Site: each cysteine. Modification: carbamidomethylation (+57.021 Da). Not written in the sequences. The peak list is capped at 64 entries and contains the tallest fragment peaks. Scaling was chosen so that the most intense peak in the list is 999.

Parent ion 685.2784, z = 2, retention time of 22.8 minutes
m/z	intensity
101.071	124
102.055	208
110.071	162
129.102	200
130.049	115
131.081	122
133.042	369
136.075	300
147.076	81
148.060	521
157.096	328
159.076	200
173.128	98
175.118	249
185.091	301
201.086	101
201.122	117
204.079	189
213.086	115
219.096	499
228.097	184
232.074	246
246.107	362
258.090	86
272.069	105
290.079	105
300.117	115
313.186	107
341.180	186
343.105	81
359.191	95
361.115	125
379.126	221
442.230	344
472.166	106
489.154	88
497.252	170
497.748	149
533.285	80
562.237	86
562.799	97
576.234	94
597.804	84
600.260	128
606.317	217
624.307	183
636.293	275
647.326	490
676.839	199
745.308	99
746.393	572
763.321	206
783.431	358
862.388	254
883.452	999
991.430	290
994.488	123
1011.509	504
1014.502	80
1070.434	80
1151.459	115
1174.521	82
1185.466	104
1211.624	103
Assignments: {"148.06": "y1", "219.10": "y2", "133.04": "imm. C(cam)", "157.10": "a2", "185.09": "b2", "136.08": "imm. Y", "991.43": "b9", "862.39": "b8", "379.13": "y3", "102.06": "imm. E", "763.32": "b7", "600.26": "b6", "361.12": "y3-H2O", "300.12": "b3", "1151.46": "b10", "130.05": "y1-H2O", "472.17": "b5", "1185.47": "y10", "201.09": "y2-H2O", "745.31": "b7-H2O", "576.23": "b10^2+", "1070.43": "y9"}
Suggested sequence: SPDGDKYVECAE
Reliability: 0.99
Modified residues: only the fixed ones | Molecular formula: C56H84N14O24S | Calculated monoisotopic mass: 1368.5504 Da | Intensity explained: 36% | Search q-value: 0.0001 | From protein: Myotrophin-like (LOC116307112, A0A6P8J7P5) | Residues: 97-108 | Observed mass: 1368.542 Da

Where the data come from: The biological material was derived from Actinia fragacea. Experimental condition: extract: SDT buffer protein extract, trypsin digest. The enzyme used for digestion was trypsin. Setup: Q Exactive HF, HCD.